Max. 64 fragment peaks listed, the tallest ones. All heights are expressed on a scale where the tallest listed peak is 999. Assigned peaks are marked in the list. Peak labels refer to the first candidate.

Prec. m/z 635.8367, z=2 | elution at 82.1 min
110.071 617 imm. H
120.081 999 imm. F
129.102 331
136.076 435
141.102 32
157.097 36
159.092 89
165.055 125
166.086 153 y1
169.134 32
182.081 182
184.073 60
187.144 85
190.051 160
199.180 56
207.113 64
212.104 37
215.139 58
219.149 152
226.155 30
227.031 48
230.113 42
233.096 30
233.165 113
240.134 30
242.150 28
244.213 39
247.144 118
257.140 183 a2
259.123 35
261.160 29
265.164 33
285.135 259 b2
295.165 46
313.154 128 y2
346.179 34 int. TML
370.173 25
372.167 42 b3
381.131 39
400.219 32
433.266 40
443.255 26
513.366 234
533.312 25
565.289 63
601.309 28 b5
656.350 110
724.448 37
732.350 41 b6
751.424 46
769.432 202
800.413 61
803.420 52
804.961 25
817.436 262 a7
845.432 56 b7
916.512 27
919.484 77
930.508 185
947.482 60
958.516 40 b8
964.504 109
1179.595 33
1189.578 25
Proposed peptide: HFSKTMLLFF (99%)
Bond coverage: 7 of 9; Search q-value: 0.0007; Protein: UDP-N-acetylglucosamine--dolichyl-phosphate N-acetylglucosaminephosphotransferase (DPAGT1, Q9H3H5); Location: 270-279; Protein's organism: Homo sapiens; Stretches of unproven order: H1-F2, K4-T5

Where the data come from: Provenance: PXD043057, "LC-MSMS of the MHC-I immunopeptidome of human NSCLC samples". In terms of species, the sample is from Homo sapiens. Sample conditions: material: lung tumor tissue; clinical group: non-small cell lung carcinoma; extract: MHC class I immunoprecipitation (W6/32), eluted peptides. Take into account that no protease digestion was applied to these peptides. The peptides were measured on orbitrap.